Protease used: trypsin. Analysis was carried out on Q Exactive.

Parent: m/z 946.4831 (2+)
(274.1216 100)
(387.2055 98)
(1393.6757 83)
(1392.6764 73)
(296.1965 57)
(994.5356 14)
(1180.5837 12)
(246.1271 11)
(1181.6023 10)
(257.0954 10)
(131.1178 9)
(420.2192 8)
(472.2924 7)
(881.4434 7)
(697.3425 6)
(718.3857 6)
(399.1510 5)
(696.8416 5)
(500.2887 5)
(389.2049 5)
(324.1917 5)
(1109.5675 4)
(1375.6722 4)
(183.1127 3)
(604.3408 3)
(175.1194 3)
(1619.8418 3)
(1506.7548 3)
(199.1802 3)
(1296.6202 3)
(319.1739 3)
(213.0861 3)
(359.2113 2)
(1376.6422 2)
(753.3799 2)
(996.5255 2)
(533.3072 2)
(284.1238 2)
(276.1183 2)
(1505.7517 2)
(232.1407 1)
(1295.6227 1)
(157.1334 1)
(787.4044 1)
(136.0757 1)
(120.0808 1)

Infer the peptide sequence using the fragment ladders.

The precursor has m/z 946.4831 and charge 2+, which gives a neutral mass of 1890.952 Da.

y series, read from the C-terminus, starting from water plus a proton (19.018):
y1 175.1194: +156.1016 = R
y2 232.1407: +57.0213 = G
y3 319.1739: +87.0332 = S
y4 420.2192: +101.0453 = T
y5 533.3072: +113.0880 = L/I
y6 604.3408: +71.0336 = A
y7 718.3857: +114.0449 = N
y8 881.4434: +163.0577 = Y
y9 994.5356: +113.0922 = L/I
y10 1109.5675: +115.0319 = D
y12 1295.6227: +186.0552 = possibly A + D, or E + G (order not shown)
y13 1392.6764: +97.0537 = P
y14 1505.7517: +113.0753 = L/I
From the end of the y ladder to the whole peptide (MH+): 386.21 = an unassigned stretch

Take a proton (1.007) as the start and read the b series from the N-terminus:
b2 274.1216: +273.1143 = possibly C(+57.02) + L/I, or S + W (order not shown)
b3 387.2055: +113.0839 = L/I
b4 500.2887: +113.0832 = L/I

Result: <gap 273.1143>LLP<gap 186.0552>DLYNALTSGR, incomplete where a mass is shown. Any L could be I.

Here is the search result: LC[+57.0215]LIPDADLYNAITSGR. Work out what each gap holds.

273.1143: LC[+57.0215], 273.115 by calculation
186.0552: DA, 186.064 by calculation
The whole peptide comes to 1890.951 Da, against 1890.952 measured.

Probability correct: 0.99
Peak assignments: immonium Y (136.0757), y1+ (175.1194), int(PD) (213.0861), y2+ (232.1407), a2+ (246.1271), b2+ (274.1216), int(PDA) (284.1238), y3+ (319.1739), a3+ (359.2113), b3+ (387.2055), int(PDAD) (399.1510), y4+ (420.2192), a4+ (472.2924), b4+ (500.2887), y5+ (533.3072), y6+ (604.3408), y13++ (696.8416), y13++ isotope (697.3425), y7+ (718.3857), y14++ (753.3799), y8+ (881.4434), y9+ (994.5356), y10+ (1109.5675), y11+ (1180.5837), y11+ isotope (1181.6023), y12+ (1295.6227), y13+ (1392.6764), y13+ isotope (1393.6757), y14+ (1505.7517)